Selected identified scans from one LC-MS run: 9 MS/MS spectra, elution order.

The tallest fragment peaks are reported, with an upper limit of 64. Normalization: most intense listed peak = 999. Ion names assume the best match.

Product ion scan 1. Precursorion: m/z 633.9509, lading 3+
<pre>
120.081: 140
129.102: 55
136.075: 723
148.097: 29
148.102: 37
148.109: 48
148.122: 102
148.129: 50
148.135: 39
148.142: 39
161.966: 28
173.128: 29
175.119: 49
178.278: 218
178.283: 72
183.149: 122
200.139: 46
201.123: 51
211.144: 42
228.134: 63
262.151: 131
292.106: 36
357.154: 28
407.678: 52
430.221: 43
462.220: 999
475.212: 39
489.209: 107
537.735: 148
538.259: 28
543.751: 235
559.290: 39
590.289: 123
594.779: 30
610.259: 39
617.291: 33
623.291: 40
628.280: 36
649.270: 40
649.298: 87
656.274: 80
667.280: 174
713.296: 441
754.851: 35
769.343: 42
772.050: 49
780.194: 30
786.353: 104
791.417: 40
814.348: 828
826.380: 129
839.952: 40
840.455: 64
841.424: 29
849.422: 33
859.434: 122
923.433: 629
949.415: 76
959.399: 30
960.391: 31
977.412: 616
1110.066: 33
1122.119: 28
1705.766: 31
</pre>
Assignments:
656.274: y5
713.296: y6 +G
357.154: y6++
826.380: y7 +L
923.433: y8 +P
462.220: y8++
543.751: y9++ +Y
617.291: y10++ +F
610.259: b6
667.280: b7 +G
814.348: b8 +F
407.678: b8++
977.412: b9 +Y
489.209: b9++
537.735: b10++ +P
129.102: y1-H2O
649.298: y6-CH4SO
859.434: y8-CH4SO
430.221: y8-CH4SO++
292.106: b3-NH3
649.270: b7-H2O
959.399: b9-H2O
960.391: b9-NH3
786.353: a8
949.415: a9
628.280: p-NH3+++
183.149: internal-PL-CO
211.144: internal-PL
120.081: Imm-F
136.075: Imm-Y
Sequences that fit:
* NHGVDSGFYPLGSC[+71.0371]TM[+15.9949]K | 0.90
Observed mass: 1898.831 Da

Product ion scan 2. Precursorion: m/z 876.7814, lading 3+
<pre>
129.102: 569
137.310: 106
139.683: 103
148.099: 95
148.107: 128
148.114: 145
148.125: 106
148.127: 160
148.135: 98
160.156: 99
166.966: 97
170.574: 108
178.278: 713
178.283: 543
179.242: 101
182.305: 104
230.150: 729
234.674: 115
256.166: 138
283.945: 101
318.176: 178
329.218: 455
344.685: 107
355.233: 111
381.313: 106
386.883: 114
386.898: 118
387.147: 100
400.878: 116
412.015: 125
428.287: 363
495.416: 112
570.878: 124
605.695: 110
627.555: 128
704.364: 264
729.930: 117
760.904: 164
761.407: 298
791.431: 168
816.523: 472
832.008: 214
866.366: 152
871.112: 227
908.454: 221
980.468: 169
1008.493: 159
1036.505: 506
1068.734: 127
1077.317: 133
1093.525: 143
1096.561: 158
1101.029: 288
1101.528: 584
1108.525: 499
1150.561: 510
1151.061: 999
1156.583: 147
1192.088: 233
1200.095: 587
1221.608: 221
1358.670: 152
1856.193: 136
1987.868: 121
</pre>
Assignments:
318.176: y3 +NGK
980.468: y8
1108.525: y10 +GA
1221.608: y11 +I
1358.670: y12 +H
1036.505: y20++
1101.029: y21++ +E
1150.561: y22++ +V
1200.095: y23++ +V
230.150: b2 +TK
329.218: b3 +V
428.287: b4 +V
704.364: b14++
760.904: b15++ +I
129.102: y1-H2O
871.112: p-NH3+++
761.407: b15++ isotope
1101.528: y21++ isotope
1151.061: y22++ isotope
Sequences that fit:
* TKVVEGEAGGITQHIGAYQIEENGK | 0.90
PTMs: none; Backbone bonds with an ion: 9 of 24; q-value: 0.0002; Observed mass: 2627.322 Da

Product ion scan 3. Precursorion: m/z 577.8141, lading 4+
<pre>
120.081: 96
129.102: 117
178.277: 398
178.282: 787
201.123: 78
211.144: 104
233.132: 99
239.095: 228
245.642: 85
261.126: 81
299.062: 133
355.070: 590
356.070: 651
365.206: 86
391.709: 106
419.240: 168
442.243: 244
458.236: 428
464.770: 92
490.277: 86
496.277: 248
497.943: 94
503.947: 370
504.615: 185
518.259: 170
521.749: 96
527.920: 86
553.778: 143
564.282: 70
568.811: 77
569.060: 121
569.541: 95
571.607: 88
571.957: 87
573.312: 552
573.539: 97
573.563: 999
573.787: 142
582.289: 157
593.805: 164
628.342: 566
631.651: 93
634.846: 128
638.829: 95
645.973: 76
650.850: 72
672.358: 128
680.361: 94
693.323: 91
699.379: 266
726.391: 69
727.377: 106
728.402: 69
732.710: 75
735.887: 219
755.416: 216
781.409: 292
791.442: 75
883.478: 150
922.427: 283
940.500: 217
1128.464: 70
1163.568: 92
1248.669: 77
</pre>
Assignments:
419.240: y3 +PFR
490.277: y4 +A
245.642: y4++
211.144: b2 +LP
680.361: b6
781.409: b7 +T
496.277: b9++ +PI
365.206: y7-H2O++
883.478: y9-H2O
442.243: y9-H2O++
940.500: y10-H2O
593.805: y12-H2O++
755.416: y15-H2O++
573.312: p-H2O++++
573.563: p-NH3++++
120.081: Imm-F
Sequences that fit:
* LPKDPETPIIM(+15.99)VGPGTGVAPFR | 0.90
PTMs: oxidation on M11; Backbone bonds with an ion: 6 of 21; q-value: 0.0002; Observed mass: 2307.227 Da

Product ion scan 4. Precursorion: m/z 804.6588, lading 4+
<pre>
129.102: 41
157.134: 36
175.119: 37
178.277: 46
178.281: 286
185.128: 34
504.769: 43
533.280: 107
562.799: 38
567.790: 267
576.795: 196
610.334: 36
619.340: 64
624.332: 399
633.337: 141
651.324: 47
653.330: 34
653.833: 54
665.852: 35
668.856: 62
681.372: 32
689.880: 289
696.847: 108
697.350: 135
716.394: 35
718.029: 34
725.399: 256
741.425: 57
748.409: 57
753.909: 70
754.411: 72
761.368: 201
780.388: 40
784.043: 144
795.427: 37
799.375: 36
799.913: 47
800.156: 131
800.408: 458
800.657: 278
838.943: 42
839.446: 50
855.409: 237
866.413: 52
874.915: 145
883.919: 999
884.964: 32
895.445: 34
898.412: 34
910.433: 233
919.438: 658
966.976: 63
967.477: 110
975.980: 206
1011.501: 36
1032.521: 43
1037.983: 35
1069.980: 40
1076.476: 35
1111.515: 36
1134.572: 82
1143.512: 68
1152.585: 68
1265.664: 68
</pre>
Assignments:
175.119: y1 +R
653.330: y11++
696.847: y12++ +S
761.368: y13++ +E
855.409: y15++ +TS
883.919: y16++ +G
919.438: y17++ +A
975.980: y18++ +L
1032.521: y19++ +L
185.128: b2 +AL
748.409: b9
895.445: b10 +M(+15.99)
504.769: b11++ +L
533.280: b12++ +G
1152.585: b13 +S
576.795: b13++
1265.664: b14 +L
633.337: b14++
689.880: b15++ +L
725.399: b16++ +A
753.909: b17++ +G
874.915: y16-H2O++
910.433: y17-H2O++
966.976: y18-H2O++
1134.572: b13-H2O
567.790: b13-H2O++
624.332: b14-H2O++
716.394: b16-H2O++
795.427: b18-H2O++
838.943: b19-H2O++
157.134: a2
800.156: p-H2O++++
800.408: p-NH3++++
653.833: y11++ isotope
697.350: y12++ isotope
754.411: b17++ isotope
800.657: p-NH3++++ isotope
839.446: b19-H2O++ isotope
967.477: y18-H2O++ isotope
Sequences that fit:
* ALAAGGHAVM(+15.99)LGSLLAGTSESPGETEIYQGRR | 0.90
PTMs: oxidation on M10; Backbone bonds with an ion: 14 of 31; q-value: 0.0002; Observed mass: 3214.606 Da

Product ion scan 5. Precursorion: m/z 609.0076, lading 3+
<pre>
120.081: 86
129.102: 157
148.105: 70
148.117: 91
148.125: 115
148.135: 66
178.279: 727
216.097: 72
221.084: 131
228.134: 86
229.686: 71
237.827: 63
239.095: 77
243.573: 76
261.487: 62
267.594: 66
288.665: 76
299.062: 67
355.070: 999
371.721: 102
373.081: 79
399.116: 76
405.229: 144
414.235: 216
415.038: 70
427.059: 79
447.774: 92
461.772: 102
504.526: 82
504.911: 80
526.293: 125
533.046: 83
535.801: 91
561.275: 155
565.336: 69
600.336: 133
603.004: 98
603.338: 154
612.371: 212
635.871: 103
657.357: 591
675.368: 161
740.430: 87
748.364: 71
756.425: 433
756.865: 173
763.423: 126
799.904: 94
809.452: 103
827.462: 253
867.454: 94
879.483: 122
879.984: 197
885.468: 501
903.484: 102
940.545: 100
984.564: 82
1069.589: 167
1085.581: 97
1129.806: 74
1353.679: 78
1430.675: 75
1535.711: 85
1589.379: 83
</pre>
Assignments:
903.484: y7
565.336: y9++ +LL
763.423: y13++
809.452: b8
885.468: y7-H2O
603.004: p-H2O+++
603.338: p-NH3+++
120.081: Imm-F
Sequences that fit:
* ADILDPALLRPGRFDR | 0.90
PTMs: none; Backbone bonds with an ion: 4 of 15; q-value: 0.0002; Observed mass: 1824.001 Da

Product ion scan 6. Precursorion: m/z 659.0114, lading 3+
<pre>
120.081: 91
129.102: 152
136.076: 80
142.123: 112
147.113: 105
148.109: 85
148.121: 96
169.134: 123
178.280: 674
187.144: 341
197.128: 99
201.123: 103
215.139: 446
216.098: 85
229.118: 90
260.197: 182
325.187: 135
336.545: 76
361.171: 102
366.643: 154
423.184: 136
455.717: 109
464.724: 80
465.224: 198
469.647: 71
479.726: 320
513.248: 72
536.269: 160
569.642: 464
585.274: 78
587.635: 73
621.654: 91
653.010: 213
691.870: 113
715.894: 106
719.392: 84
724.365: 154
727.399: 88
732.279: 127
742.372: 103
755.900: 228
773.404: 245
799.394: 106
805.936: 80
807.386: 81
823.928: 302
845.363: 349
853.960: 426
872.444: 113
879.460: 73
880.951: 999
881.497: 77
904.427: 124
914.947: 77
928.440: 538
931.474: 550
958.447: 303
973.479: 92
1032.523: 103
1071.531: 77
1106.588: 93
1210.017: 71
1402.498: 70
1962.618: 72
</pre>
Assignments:
147.113: y1 +K
904.427: y8
1032.523: y9 +K
715.894: y13++
773.404: y14++ +D
823.928: y15++ +T
880.951: y16++ +N
587.635: y16+++
931.474: y17++ +T
215.139: b2 +LT
129.102: y1-H2O
872.444: y16-NH3++
197.128: b2-H2O
187.144: a2
653.010: p-H2O+++
Sequences that fit:
* LTNTDITALKEEAEELGK | 0.90
PTMs: none; Backbone bonds with an ion: 8 of 17; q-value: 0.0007; Observed mass: 1974.012 Da

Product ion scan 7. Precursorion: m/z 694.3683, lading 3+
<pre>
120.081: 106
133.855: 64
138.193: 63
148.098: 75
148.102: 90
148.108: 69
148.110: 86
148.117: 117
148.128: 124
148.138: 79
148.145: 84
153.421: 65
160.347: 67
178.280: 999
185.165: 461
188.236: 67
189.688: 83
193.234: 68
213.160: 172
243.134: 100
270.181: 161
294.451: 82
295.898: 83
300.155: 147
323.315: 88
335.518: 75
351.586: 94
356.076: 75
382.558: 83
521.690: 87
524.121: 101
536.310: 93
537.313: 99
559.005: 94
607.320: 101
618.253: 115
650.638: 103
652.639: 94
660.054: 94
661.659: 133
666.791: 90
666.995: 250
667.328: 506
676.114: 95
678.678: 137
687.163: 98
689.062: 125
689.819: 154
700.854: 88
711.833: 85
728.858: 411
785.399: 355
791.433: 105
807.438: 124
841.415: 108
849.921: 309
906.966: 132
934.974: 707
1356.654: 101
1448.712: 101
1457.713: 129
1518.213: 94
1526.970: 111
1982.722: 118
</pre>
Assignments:
607.320: y5
728.858: y13++
785.399: y14++ +I
849.921: y15++ +E
934.974: y17++ +GL
213.160: b2 +VI
270.181: b3 +G
841.415: y15-NH3++
185.165: a2
300.155: internal-GLE
120.081: Imm-F
Sequences that fit:
* VIGLEIGADDYVTKPFSTR | 0.90
PTMs: none; Backbone bonds with an ion: 6 of 18; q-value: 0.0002; Observed mass: 2080.083 Da

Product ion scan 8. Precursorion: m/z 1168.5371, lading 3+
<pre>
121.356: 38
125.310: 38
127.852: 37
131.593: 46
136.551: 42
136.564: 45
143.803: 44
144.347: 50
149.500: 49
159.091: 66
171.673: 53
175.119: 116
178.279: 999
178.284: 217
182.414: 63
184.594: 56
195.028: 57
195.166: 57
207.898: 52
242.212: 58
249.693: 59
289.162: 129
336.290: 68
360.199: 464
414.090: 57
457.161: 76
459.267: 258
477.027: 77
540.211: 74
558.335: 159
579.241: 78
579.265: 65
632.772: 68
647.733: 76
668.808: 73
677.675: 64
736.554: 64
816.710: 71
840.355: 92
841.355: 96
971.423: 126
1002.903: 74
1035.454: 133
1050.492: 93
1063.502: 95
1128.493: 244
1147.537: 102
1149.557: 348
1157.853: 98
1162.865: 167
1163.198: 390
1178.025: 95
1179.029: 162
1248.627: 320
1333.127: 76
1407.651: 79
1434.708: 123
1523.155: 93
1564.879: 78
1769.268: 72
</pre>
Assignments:
175.119: y1 +R
289.162: y2 +N
360.199: y3 +A
459.267: y4 +V
558.335: y5 +V
971.423: y18++
1035.454: y19++ +Q
1128.493: y20++ +W
1178.025: y21++ +V
579.241: b5
840.355: b7 +NF
1050.492: b9 +PL
1149.557: b10 +V
1248.627: b11 +V
1434.708: b12 +W
1162.865: p-NH3+++
159.091: Imm-W
841.355: b7 isotope
1163.198: p-NH3+++ isotope
Sequences that fit:
* GKYDDNFPLVVWQTGSGTQSNM(+15.99)NM(+15.99)NEVVANR | 0.90
PTMs: oxidation on M22 and oxidation on M24; Backbone bonds with an ion: 12 of 30; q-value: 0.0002; Observed mass: 3502.589 Da

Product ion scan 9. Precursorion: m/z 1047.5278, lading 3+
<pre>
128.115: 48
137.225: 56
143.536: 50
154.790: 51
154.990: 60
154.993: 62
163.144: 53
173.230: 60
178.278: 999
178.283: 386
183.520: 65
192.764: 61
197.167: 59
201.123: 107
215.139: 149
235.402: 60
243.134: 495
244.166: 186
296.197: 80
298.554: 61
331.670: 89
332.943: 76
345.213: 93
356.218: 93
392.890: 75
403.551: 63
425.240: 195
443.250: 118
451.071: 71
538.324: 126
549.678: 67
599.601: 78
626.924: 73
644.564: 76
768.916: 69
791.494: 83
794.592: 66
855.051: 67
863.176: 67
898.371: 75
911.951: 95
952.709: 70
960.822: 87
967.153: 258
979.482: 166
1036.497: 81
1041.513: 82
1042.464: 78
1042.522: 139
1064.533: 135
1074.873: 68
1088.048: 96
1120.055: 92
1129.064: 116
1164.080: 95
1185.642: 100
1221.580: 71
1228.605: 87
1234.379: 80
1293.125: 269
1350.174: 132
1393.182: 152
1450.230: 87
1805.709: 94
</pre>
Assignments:
244.166: y2 +PK
345.213: y3 +T
1185.642: y11
979.482: y17++
1064.533: y19++ +GI
1164.080: y21++ +AQ
1228.605: y22++ +E
1293.125: y23++ +E
1393.182: y25++ +SI
243.134: b2 +LE
356.218: b3 +I
443.250: b4 +S
1120.055: y20-NH3++
425.240: b4-H2O
538.324: b5-H2O
215.139: a2
Sequences that fit:
* LEISIEEAQGIHPEYM(+15.99)VGDVVEIEVTPK | 0.90
PTMs: oxidation on M16; Backbone bonds with an ion: 11 of 27; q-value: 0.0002; Observed mass: 3139.562 Da

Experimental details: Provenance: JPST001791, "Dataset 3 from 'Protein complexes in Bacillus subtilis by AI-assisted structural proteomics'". Sample origin: Bacillus subtilis subsp. subtilis str. 168. Conditions of this sample: strain: 168; material: cells, soluble proteome; treatment: in-cell crosslinking with DSSO; extract: crosslinked peptides enriched by cation exchange and size exclusion chromatography. Protein digestion was performed with trypsin. The measurements were made on Orbitrap Fusion Lumos.